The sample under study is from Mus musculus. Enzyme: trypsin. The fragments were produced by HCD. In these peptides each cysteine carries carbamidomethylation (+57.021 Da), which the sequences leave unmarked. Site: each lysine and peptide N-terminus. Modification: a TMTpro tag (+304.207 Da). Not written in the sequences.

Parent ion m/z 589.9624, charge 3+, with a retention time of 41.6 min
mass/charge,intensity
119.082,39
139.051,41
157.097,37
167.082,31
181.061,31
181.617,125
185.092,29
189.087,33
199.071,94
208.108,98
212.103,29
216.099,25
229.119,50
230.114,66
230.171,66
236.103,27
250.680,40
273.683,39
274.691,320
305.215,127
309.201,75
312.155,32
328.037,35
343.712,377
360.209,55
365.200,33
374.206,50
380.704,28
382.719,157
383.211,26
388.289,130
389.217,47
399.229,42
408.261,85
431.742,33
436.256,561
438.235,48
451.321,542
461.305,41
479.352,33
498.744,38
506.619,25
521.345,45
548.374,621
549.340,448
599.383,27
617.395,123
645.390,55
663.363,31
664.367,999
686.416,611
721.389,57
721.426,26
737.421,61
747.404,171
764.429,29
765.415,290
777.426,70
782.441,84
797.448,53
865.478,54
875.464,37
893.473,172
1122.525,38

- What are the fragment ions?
  internal-TQ-H2O: 212.103
internal-LD: 229.119
internal-TQ: 230.114
y2²⁺: 274.691
intact tag: 305.215
y3-H3PO4²⁺: 309.201
internal-CS(ph): 328.037
y4-H3PO4²⁺: 389.217
a1: 408.261
b1: 436.256
y1: 451.321
a2: 521.345
y2: 548.374
b2: 549.340
y3-H3PO4: 617.395
b3: 664.367
a4: 737.421
b4-H2O: 747.404
b4: 765.415
y4-H3PO4: 777.426
a5: 865.478
b5-H2O: 875.464
b5: 893.473
b7-H3PO4: 1122.525

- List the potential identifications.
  {"MLDTQCS(ph)PK": "99%"}

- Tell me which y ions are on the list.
  y1 and y2.

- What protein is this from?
  Brefeldin A-inhibited guanine nucleotide-exchange protein 3 (Arfgef3, Q3UGY8), residues 1665 to 1673.

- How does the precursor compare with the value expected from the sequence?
  Error +3.4 ppm vs. calculated m/z 589.9604.